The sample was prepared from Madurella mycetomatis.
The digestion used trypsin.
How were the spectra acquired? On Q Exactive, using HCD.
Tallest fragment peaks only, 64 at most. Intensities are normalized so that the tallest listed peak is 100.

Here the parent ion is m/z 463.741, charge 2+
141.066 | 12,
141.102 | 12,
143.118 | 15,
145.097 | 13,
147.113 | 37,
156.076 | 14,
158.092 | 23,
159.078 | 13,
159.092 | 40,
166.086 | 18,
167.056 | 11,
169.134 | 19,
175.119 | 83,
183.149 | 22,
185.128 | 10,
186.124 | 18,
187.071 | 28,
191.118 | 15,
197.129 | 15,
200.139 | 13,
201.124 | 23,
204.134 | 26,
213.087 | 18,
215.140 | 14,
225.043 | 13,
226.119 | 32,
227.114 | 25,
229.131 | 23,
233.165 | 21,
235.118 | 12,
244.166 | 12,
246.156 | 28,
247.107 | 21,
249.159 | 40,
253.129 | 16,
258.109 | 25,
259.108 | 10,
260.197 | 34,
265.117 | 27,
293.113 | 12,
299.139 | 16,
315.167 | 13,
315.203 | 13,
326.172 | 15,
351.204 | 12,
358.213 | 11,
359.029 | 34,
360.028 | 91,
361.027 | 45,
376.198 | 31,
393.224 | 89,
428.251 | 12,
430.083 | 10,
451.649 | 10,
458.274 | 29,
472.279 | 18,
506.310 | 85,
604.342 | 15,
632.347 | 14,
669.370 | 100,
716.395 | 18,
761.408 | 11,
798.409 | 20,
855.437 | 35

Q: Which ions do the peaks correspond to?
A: 158.09 [y1-NH3] | 175.12 [y1] | 229.13 [y2-NH3] | 246.16 [y2] | 258.11 [b3] | 376.20 [y3-NH3] | 393.22 [y3] | 506.31 [y4] | 669.37 [y5] | 798.41 [y6] | 855.44 [y7]

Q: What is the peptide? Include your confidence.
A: AGEYIFAR (prob. 0.99)

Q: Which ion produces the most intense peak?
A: That peak, m/z 669.370, is y5: the last 5 residues (YIFAR), charge 1+.